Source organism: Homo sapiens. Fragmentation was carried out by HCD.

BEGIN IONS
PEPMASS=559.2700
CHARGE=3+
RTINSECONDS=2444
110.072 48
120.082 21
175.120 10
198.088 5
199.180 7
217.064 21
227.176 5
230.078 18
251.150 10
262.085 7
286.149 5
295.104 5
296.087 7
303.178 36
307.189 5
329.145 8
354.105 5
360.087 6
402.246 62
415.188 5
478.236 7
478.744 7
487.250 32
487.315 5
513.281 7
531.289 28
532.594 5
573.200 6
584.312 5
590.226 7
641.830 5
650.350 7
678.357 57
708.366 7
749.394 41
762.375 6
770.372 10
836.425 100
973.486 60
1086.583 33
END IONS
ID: M[+15.9949]NDNVLHSAFEVGAR [99%]
Modifications: oxidation on M1 | Elemental formula: C70H110N22O24S | Calculated mass: 1674.7784 Da | Precursor mass error: +5.8 ppm | Protein match: GDP-L-fucose synthase (GFUS, Q13630) | Order not fixed by the main ion series: M1-N2, N4-V5, G13-A14
Fragment matches:
110.072  immonium H
120.082  immonium F
175.120  y1
198.088  b2-CH4SO
230.078  internal-ND
251.150  internal-LH
262.085  b2
286.149  y3-NH3
303.178  y3
329.145  internal-DNV
360.087  b3-NH3
402.246  y4
478.236  y9-H2O^2
487.250  y9^2
513.281  y5-H2O
531.289  y5
573.200  b5-NH3
584.312  y11-H2O^2
590.226  b5
641.830  y12-NH3^2
650.350  y12^2
678.357  y6
749.394  y7
836.425  y8
973.486  y9
1086.583  y10